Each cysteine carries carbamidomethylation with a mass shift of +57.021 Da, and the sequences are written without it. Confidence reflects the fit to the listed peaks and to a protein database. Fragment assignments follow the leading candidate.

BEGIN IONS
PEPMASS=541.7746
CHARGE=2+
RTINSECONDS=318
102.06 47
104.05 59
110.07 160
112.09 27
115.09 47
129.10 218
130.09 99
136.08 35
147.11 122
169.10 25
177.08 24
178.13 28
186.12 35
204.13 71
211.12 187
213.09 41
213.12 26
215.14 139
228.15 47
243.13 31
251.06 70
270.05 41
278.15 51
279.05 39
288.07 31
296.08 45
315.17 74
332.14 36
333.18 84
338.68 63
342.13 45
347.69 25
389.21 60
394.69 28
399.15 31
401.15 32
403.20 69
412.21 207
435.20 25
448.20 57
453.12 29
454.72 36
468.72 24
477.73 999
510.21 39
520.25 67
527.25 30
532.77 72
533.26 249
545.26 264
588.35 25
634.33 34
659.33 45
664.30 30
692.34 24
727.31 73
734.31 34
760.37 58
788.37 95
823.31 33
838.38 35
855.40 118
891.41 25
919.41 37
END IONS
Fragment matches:
533.26  p-NH3²⁺
129.10  y1-H2O
211.12  b2-NH3
147.11  y1
855.40  y6
130.09  y1-NH3
788.37  b6-NH3
532.77  p-H2O²⁺
403.20  b6²⁺
520.25  b4
338.68  b5²⁺
104.05  immonium M
278.15  y2
102.06  immonium E
228.15  b2
659.33  b5-NH3
919.41  b7-NH3
136.08  immonium Y
838.38  y6-NH3
394.69  b6-NH3²⁺
112.09  immonium R-NH3
468.72  b7²⁺
692.34  y5
Possible sequences:
#1 ARYEREMK - high, 99%
Modifications: none
Formula: C45H75N15O14S
Matched intensity: 36%
Backbone bonds with an ion: 6 of 7
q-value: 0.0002
Protein: High mobility group protein B1 (Hmgb1, P63158)
Organism: Mus musculus
Observed mass: 1081.535 Da

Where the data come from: The sample is from Mus musculus. Experimental condition: treatment: germ-free. Digestion protease: trypsin. The peptide ions were fragmented by HCD.